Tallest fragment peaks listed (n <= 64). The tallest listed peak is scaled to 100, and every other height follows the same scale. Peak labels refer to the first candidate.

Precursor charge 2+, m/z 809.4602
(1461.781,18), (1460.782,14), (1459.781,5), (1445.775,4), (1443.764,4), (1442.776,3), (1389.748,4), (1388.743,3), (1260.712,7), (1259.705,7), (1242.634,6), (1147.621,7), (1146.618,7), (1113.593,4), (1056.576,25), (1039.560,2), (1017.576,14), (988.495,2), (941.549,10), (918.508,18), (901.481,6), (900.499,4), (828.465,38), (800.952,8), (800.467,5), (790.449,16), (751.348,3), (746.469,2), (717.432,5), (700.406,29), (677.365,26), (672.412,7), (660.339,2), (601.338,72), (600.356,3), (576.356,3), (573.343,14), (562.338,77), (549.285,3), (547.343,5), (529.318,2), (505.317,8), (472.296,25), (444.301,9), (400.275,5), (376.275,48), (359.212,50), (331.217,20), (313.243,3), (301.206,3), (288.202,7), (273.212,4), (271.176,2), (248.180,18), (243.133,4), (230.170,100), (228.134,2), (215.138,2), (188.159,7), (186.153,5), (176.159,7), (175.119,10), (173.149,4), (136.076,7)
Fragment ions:
376.28	y1+ +K[TMT6plex]
505.32	y2+ +E
562.34	y3+ +G
677.37	y4+ +D
790.45	y5+ +I
918.51	y6+ +Q
1017.58	y7+ +V
1146.62	y8+ +E
1259.71	y9+ +L
359.21	b1+ +[TMT6plex]-E
472.30	b2+ +L
601.34	b3+ +E
700.41	b4+ +V
828.47	b5+ +Q
941.55	b6+ +I
1056.58	b7+ +D
1113.59	b8+ +G
1242.63	b9+ +E
660.34	y4-NH3+
900.50	y6-H2O+
901.48	y6-NH3+
331.22	a1+
444.30	a2+
573.34	a3+
672.41	a4+
800.47	a5+
215.14	int LE-CO
228.13	int VQ
243.13	int LE
230.17	tag ion
1147.62	y8+ isotope
1260.71	y9+ isotope
Hits:
1. [TMT6plex]-ELEVQIDGEK[TMT6plex] (99%)
Modified residues: a TMT 6/10/11-plex tag on the N-terminus and a TMT 6/10/11-plex tag on K10; Mass error: +1.9 ppm; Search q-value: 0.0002; Protein's organism: Drosophila melanogaster; Residues whose order the peaks leave open: none

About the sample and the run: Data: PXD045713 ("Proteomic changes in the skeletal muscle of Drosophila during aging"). The biological material was derived from Drosophila melanogaster. Recorded for this sample: run type: fraction series; strain: w1118; material: thorax (skeletal muscle), male; mixed conditions: age 1 week and 8 weeks; fraction: 2. The digest was prepared with trypsin. Instrument = Orbitrap Fusion; fragmentation = HCD.